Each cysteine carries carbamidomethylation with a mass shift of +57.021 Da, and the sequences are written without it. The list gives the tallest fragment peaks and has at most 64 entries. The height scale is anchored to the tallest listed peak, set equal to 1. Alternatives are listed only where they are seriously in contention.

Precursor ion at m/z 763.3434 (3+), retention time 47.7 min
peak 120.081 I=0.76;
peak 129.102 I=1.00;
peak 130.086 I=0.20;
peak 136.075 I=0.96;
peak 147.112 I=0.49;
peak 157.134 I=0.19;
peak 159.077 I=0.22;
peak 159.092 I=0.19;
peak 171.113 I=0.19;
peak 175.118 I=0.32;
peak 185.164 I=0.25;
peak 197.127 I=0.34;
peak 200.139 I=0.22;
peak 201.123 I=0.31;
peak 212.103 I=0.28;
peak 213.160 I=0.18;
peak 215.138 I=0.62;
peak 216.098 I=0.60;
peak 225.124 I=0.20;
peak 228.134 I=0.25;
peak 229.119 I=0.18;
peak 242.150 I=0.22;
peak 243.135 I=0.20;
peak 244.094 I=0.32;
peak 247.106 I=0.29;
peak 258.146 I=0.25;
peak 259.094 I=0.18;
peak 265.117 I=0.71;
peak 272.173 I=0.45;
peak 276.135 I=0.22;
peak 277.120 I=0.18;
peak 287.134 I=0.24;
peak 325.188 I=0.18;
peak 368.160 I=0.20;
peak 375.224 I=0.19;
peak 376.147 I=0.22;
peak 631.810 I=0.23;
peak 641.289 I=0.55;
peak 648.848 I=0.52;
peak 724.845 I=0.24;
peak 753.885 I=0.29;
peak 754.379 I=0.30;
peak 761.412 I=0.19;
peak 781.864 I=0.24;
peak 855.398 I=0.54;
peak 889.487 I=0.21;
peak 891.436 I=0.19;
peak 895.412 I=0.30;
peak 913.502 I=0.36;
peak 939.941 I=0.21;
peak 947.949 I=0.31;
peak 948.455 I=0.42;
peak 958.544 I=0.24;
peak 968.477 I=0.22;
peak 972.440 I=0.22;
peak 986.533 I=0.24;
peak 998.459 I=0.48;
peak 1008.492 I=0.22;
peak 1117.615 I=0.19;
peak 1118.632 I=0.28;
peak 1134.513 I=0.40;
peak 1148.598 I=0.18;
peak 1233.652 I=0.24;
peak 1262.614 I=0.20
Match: EYTGQFNWKDQCENLVEK, 90%
Mods: only the fixed ones; Formula: C100H146N26O34S; Calculated monoisotopic mass: 2287.0215 Da; Precursor error: -5.8 ppm; Backbone bonds with an ion: 10 of 17; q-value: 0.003; Protein match: D-inositol 3-phosphate glycosyltransferase (mshA, A0A2B4S1J8); Residues: 358-375; Taxon: Stylophora pistillata; Neutral mass: 2287.008 Da
Peak annotations:
120.081	imm(F)
129.102	y1-H2O
130.086	y1-NH3
136.075	imm(Y)
147.112	y1
159.092	imm(W)
258.146	y2-H2O
265.117	a2
287.134	internal TGQ
375.224	y3
376.147	b3-H2O
631.810	y10++
724.845	y11++
781.864	y12++
855.398	y13++
891.436	y7
947.949	y15++
948.455	y15++ isotope
998.459	y16++
1134.513	y9
1262.614	y10

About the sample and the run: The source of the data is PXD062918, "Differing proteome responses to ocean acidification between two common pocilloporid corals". The biological material was derived from Stylophora pistillata. Sample conditions: material: whole body tissue; treatment: seawater pCO2 ~940 ppm; time: 62 days; medium: seawater at 28 C; method: Q Exactive HF, label-free. Proteolysis: trypsin. The method of fragmentation was HCD.